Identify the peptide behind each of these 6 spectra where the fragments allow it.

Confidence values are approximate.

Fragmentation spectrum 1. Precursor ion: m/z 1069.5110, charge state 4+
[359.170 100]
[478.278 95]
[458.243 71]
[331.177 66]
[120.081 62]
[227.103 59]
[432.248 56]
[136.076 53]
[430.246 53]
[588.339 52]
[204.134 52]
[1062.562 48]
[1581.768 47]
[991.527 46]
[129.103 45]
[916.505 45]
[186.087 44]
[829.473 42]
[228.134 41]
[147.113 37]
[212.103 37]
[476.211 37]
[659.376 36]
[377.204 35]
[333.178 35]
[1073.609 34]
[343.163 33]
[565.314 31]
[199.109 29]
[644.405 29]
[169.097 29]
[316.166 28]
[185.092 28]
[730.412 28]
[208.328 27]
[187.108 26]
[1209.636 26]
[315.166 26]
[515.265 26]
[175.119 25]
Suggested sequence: VSVSSAQSS(ph)ALSLQSISESEEPTNSKEEETPAVQLSPPHK
Estimated probability: 0.10
Alternative assignments: VSVSS(ph)AQSSALSLQSISESEEPTNSKEEETPAVQLSPPHK (0.10); VSVSSAQS(ph)SALSLQSISESEEPTNSKEEETPAVQLSPPHK (0.10); VSVSSAQSSALS(ph)LQSISESEEPTNSKEEETPAVQLSPPHK (0.10); something else (0.60)
What each peak is, assuming the first: y4 478.278, y1-H2O 129.103, y1 147.113, y10 1073.609, y5 565.314, b2-H2O 169.097, b2 187.108

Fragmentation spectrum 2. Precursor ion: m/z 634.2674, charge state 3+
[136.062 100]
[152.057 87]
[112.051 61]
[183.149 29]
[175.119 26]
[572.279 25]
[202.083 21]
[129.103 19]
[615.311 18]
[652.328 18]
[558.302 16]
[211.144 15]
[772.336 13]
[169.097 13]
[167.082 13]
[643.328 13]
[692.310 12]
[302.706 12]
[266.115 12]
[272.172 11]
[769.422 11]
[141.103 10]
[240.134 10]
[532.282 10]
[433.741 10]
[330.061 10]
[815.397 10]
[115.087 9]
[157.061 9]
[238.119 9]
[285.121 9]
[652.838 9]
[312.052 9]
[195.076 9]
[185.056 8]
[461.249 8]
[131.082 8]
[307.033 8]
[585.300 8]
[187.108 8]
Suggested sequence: SNT(ph)VS(ph)SVRSGYAASAQR
Estimated probability: 0.20
Alternative assignments: SNT(ph)VSSVRS(ph)GYAASAQR (0.10); SNTVS(ph)S(ph)VRSGYAASAQR (0.10); SNT(ph)VSSVRSGY(ph)AASAQR (0.10); something else (0.50)
What each peak is, assuming the first: y1 175.119, b2 202.083, y5 532.282, b3-H3PO4 285.121, b2-NH3 185.056, y4 461.249, y6-H2O 585.300

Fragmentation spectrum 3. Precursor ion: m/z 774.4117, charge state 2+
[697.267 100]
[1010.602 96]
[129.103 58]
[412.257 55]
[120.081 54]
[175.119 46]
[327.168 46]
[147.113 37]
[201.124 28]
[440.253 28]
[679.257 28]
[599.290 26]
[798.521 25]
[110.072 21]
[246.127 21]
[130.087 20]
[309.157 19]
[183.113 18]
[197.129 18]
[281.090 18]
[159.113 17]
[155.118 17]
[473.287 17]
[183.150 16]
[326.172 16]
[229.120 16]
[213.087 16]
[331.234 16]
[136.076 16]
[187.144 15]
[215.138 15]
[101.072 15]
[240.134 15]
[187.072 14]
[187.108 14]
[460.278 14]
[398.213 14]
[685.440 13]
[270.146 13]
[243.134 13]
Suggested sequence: SLS(ph)GLPDILVAGIGR
Estimated probability: 0.65
Alternative assignments: S(ph)LSGLPDILVAGIGR (0.35)
What each peak is, assuming the first: y10 1010.602, y1 175.119, b4-H3PO4 327.168, b2 201.124, b5-H3PO4 440.253, y8 798.521, b2-H2O 183.113, y5 473.287, int. LPD 326.172, y7 685.440, b3-H3PO4 270.146

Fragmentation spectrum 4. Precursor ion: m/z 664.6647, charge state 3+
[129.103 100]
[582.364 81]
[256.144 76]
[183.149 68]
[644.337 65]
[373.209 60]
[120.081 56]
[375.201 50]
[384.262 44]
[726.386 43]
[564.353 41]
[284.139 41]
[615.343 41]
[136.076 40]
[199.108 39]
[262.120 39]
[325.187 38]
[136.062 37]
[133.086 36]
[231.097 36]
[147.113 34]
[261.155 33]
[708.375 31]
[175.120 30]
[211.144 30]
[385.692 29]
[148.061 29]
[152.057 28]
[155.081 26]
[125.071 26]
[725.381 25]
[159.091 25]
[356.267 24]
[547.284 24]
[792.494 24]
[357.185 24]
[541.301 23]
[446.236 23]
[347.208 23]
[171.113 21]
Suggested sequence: KVGVPTPINSSTS(ph)PTANGGK
Estimated probability: 0.55
Alternative assignments: KVGVPTPINSS(ph)TSPTANGGK (0.20); KVGVPTPINS(ph)STSPTANGGK (0.15); KVGVPTPINSST(ph)SPTANGGK (0.05)
What each peak is, assuming the first: y1-H2O 129.103, b6 582.364, y7 644.337, y4 375.201, b4 384.262, b6-H2O 564.353, int. PIN 325.187, y1 147.113, y3 261.155, b2-NH3 211.144, a4 356.267, y6 547.284, b8 792.494, y8-H3PO4^2 357.185, y5 446.236

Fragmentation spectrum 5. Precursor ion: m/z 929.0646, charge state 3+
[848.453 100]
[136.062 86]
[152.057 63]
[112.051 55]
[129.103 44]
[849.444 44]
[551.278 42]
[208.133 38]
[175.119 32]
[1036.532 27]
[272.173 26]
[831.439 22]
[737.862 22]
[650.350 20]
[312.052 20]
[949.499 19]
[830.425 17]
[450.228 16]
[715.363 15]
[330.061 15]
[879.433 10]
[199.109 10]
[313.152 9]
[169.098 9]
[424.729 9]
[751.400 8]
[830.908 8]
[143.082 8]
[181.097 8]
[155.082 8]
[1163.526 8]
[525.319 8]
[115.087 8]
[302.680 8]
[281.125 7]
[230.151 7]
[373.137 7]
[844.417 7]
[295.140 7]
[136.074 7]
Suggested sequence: TKDGAEIETST(ph)PGGS(ph)GTSTPTVTSSTR
Estimated probability: 0.35
Alternative assignments: TKDGAEIETST(ph)PGGSGT(ph)STPTVTSSTR (0.20); TKDGAEIETS(ph)TPGGS(ph)GTSTPTVTSSTR (0.10); TKDGAEIET(ph)STPGGS(ph)GTSTPTVTSSTR (0.05); something else (0.30)
What each peak is, assuming the first: y8 848.453, y5 551.278, y1 175.119, y10 1036.532, y16-H3PO4^2 737.862, y6 650.350, y9 949.499, y4 450.228, b7 715.363, y8^2 424.729, y7 751.400, b2 230.151, int. DGAE 373.137, b8 844.417

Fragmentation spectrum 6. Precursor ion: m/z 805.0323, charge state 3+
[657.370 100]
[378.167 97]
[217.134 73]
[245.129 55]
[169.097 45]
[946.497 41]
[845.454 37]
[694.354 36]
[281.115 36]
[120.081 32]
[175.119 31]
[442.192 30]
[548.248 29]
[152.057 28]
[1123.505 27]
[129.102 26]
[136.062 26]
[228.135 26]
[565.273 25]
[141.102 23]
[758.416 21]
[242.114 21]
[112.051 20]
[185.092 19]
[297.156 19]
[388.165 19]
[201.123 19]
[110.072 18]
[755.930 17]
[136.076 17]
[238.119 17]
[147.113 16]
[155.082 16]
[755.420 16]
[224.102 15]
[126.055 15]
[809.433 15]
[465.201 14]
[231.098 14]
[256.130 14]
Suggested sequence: SLASNGAPS(ph)PGS(ph)PALTSTPTGGLGR
Estimated probability: 0.55
Alternative assignments: SLAS(ph)NGAPSPGS(ph)PALTSTPTGGLGR (0.15); SLAS(ph)NGAPS(ph)PGSPALTSTPTGGLGR (0.15); something else (0.15)
What each peak is, assuming the first: y7 657.370, y10 946.497, y9 845.454, y1 175.119, int. GGL 228.135, y8 758.416, b2 201.123, int. PTG-H2O 238.119, int. PTG 256.130

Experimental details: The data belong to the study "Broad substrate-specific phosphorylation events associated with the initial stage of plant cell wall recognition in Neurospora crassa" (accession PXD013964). The material is from Neurospora crassa. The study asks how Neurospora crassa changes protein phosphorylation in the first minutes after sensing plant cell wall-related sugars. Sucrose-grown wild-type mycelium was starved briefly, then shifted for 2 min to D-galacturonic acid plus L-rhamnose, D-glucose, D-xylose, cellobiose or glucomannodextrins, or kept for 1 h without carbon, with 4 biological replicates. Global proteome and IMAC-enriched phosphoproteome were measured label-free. enzyme=trypsin. Instrument used: Q Exactive.